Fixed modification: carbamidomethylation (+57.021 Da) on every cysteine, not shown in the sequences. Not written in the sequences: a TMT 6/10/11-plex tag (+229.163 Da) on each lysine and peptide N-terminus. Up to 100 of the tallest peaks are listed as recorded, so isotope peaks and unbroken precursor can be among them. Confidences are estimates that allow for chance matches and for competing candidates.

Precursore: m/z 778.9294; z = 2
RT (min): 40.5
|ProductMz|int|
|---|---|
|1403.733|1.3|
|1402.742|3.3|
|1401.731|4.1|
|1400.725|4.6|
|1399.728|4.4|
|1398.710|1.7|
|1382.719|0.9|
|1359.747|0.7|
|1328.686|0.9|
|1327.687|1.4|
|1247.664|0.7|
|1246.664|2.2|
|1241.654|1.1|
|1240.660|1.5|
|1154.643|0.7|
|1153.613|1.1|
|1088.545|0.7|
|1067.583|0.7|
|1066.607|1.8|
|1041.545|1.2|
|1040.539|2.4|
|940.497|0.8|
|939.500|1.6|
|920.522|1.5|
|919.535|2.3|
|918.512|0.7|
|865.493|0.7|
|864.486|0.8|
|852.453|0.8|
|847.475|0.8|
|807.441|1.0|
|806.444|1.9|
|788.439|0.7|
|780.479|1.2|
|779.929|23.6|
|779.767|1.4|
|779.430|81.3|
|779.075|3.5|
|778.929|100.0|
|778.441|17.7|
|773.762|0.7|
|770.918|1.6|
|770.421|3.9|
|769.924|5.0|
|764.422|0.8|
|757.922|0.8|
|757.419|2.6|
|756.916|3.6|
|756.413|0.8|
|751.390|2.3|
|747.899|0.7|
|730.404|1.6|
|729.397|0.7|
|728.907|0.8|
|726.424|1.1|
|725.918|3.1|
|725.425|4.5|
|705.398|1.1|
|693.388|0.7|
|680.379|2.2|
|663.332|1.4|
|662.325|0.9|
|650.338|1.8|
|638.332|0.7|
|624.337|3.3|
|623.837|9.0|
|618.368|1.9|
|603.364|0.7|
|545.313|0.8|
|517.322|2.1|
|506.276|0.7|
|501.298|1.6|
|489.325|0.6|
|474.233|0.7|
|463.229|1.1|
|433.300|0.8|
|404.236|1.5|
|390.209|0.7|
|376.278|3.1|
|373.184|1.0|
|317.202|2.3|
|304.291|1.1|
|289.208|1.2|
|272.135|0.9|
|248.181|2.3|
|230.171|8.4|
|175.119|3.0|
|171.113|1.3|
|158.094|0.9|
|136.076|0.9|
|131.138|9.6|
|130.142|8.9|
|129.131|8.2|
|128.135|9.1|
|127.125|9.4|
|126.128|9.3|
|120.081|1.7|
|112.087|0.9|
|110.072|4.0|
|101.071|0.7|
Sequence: SSLTSTIFTTGGR
Certainty: 99%
PTMs: only the fixed ones
Matched intensity: 73%
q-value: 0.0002
Source protein: Tenascin-R (Tnr, Q05546)
Organism: Rattus norvegicus
Neutral mass: 1555.844 Da
Stretches of unproven order: T10-G12
What each peak is: 112.087 = imm(R-NH3), 120.081 = imm(F), 126.128 = tag reporter, 127.125 = tag reporter, 128.135 = tag reporter, 129.131 = tag reporter, 130.142 = tag reporter, 131.138 = tag reporter, 158.094 = y1-NH3, 175.119 = y1, 230.171 = whole tag, 272.135 = y3-NH3, 289.208 = a1, 317.202 = b1, 373.184 = y4-NH3, 390.209 = y4, 404.236 = b2, 474.233 = y5-NH3, 489.325 = a3, 517.322 = b3, 618.368 = b4, 638.332 = y6, 705.398 = b5, 769.924 = p-H2O^2+, 770.421 = p-H2O^2+ iso1, 770.918 = p-H2O^2+ iso2, 778.929 = p^2+, 779.430 = p^2+ iso1, 779.929 = p^2+ iso2, 788.439 = b6-H2O, 806.444 = b6, 807.441 = b6 iso1, 852.453 = y8, 919.535 = b7, 939.500 = y9, 940.497 = y9 iso1, 1040.539 = y10, 1041.545 = y10 iso1, 1066.607 = b8, 1153.613 = y11, 1240.660 = y12, 1241.654 = y12 iso1, 1382.719 = b12

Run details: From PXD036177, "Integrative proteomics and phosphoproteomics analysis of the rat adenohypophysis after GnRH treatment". The sample material stems from Rattus norvegicus. The sample: material: adenohypophysis; multiplexed conditions: negative control and GnRH (gonadorelin) treated. The digest was prepared with trypsin. Acquisition details: instrument Q Exactive HF, fragmentation HCD.